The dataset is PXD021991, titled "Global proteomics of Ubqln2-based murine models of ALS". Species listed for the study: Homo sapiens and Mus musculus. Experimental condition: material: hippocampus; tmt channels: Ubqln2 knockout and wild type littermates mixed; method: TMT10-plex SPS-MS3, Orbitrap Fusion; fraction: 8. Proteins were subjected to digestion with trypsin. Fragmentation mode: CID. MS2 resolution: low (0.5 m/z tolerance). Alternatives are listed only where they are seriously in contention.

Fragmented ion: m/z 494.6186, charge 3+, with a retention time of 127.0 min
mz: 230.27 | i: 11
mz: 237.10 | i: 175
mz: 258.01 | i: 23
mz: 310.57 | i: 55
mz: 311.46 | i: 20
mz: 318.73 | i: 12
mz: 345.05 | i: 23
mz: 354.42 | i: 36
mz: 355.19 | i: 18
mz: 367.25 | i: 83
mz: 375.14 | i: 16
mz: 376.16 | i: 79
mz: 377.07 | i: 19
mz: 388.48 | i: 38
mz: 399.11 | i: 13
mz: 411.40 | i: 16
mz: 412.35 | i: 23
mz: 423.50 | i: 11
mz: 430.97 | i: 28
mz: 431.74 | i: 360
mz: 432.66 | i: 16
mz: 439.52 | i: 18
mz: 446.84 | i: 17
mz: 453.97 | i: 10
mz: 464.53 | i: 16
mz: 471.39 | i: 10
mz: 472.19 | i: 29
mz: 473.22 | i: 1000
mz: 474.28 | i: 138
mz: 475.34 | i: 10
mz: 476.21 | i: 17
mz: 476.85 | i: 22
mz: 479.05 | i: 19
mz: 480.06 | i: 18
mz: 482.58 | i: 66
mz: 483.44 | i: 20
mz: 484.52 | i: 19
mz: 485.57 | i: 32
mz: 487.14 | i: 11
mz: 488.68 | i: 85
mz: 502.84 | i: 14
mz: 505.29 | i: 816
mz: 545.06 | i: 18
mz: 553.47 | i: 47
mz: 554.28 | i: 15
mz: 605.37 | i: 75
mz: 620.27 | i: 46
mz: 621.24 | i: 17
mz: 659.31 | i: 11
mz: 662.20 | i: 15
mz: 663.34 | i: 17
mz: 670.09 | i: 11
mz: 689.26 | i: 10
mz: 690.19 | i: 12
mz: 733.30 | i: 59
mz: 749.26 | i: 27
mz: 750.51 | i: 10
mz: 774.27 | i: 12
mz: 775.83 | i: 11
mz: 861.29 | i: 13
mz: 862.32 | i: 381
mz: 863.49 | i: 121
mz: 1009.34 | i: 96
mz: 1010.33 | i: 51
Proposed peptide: [TMT6plex]-DFIQEFPK[TMT6plex]
Estimated confidence: 90%
Alternatives: [TMT6plex]-ENFEILMK[TMT6plex], probability 10%
Chemical formula: C65[13C]8H110N12[15N]2O18 | Calculated monoisotopic mass: 1480.8332 Da | Precursor error: +0.5 ppm | Bonds covered: 6 of 7 | Precursor neutral mass: 1480.834 Da
Peaks accounted for (top candidate):
mz: 230.27 | i: 11 | label: ?
mz: 237.10 | i: 175 | label: y2 2+
mz: 258.01 | i: 23 | label: ?
mz: 310.57 | i: 55 | label: y3 2+
mz: 311.46 | i: 20 | label: ?
mz: 318.73 | i: 12 | label: ?
mz: 345.05 | i: 23 | label: b1
mz: 354.42 | i: 36 | label: ?
mz: 355.19 | i: 18 | label: ?
mz: 367.25 | i: 83 | label: b4 2+
mz: 375.14 | i: 16 | label: ?
mz: 376.16 | i: 79 | label: y1
mz: 377.07 | i: 19 | label: y1 isotope
mz: 388.48 | i: 38 | label: ?
mz: 399.11 | i: 13 | label: ?
mz: 411.40 | i: 16 | label: ?
mz: 412.35 | i: 23 | label: ?
mz: 423.50 | i: 11 | label: ?
mz: 430.97 | i: 28 | label: ?
mz: 431.74 | i: 360 | label: b5 2+
mz: 432.66 | i: 16 | label: ?
mz: 439.52 | i: 18 | label: ?
mz: 446.84 | i: 17 | label: ?
mz: 453.97 | i: 10 | label: ?
mz: 464.53 | i: 16 | label: ?
mz: 471.39 | i: 10 | label: ?
mz: 472.19 | i: 29 | label: ?
mz: 473.22 | i: 1000 | label: y2
mz: 474.28 | i: 138 | label: y2 isotope
mz: 475.34 | i: 10 | label: ?
mz: 476.21 | i: 17 | label: ?
mz: 476.85 | i: 22 | label: ?
mz: 479.05 | i: 19 | label: ?
mz: 480.06 | i: 18 | label: ?
mz: 482.58 | i: 66 | label: ?
mz: 483.44 | i: 20 | label: ?
mz: 484.52 | i: 19 | label: ?
mz: 485.57 | i: 32 | label: ?
mz: 487.14 | i: 11 | label: ?
mz: 488.68 | i: 85 | label: p-H2O 3+
mz: 502.84 | i: 14 | label: ?
mz: 505.29 | i: 816 | label: b6 2+
mz: 545.06 | i: 18 | label: ?
mz: 553.47 | i: 47 | label: ?
mz: 554.28 | i: 15 | label: ?
mz: 605.37 | i: 75 | label: b3
mz: 620.27 | i: 46 | label: y3
mz: 621.24 | i: 17 | label: y3 isotope
mz: 659.31 | i: 11 | label: ?
mz: 662.20 | i: 15 | label: ?
mz: 663.34 | i: 17 | label: ?
mz: 670.09 | i: 11 | label: ?
mz: 689.26 | i: 10 | label: ?
mz: 690.19 | i: 12 | label: ?
mz: 733.30 | i: 59 | label: b4
mz: 749.26 | i: 27 | label: y4
mz: 750.51 | i: 10 | label: ?
mz: 774.27 | i: 12 | label: ?
mz: 775.83 | i: 11 | label: ?
mz: 861.29 | i: 13 | label: ?
mz: 862.32 | i: 381 | label: b5
mz: 863.49 | i: 121 | label: b5 isotope
mz: 1009.34 | i: 96 | label: b6
mz: 1010.33 | i: 51 | label: b6 isotope